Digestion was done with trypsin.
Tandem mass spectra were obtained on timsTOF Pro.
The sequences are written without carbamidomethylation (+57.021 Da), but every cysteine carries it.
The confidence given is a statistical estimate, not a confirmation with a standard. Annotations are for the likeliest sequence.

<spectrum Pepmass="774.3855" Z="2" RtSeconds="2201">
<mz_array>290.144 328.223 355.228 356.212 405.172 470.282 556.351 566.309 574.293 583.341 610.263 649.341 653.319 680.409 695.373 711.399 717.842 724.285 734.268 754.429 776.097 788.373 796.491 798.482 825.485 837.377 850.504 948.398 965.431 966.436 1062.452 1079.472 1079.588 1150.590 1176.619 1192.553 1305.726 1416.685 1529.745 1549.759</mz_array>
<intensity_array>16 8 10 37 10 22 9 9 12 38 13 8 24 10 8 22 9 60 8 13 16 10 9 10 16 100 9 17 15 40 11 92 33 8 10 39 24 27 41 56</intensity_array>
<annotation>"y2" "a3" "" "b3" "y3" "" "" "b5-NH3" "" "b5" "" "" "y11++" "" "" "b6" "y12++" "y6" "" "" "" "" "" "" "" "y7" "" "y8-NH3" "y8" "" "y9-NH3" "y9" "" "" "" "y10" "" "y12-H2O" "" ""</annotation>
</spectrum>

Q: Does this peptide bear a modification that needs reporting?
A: No.

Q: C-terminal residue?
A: Arginine, symbol R.

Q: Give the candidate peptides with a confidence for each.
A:
1. LELLNQLDGFDDR - 0.99